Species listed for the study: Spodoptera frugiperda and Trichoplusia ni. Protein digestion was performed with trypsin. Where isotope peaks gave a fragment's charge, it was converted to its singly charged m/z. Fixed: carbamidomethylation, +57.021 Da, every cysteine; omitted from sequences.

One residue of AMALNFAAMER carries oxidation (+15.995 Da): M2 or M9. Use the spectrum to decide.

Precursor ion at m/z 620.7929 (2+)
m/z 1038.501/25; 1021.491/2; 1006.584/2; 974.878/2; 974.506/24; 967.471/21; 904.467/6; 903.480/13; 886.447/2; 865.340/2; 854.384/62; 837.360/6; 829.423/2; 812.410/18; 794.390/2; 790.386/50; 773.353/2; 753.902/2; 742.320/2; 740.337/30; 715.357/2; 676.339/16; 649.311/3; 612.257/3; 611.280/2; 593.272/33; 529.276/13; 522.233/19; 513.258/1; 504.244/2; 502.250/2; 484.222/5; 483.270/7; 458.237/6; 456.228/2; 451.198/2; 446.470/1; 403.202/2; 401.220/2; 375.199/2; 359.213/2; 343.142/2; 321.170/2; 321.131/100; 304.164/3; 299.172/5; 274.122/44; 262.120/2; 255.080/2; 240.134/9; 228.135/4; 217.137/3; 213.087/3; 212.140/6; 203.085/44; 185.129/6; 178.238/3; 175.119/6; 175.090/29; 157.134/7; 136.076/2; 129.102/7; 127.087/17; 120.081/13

Modification at M9 explains b2 at 203.085, b8 at 790.386 and y7 at 854.384; modification at M2 does not. The modification resides on M9; written in full, AMALNFAAM(ox)ER.

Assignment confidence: confident, 99%
Fragment matches:
  120.081 imm. F
  157.134 AL-CO internal
  175.090 a2
  175.119 y1
  185.129 AL internal
  203.085 b2
  228.135 LN internal
  262.120 NF internal
  274.122 b3
  299.172 ALN internal
  304.164 y2
  451.198 y3
  458.237 y4-CH4SO
  484.222 b5-NH3
  522.233 y4
  529.276 y5-CH4SO
  593.272 y5
  676.339 y6-CH4SO
  740.337 y6
  773.353 b8-NH3
  790.386 b8
  837.360 y7-NH3
  854.384 y7
  967.471 y8
  974.506 y9-CH4SO
  1021.491 y9-NH3
  1038.501 y9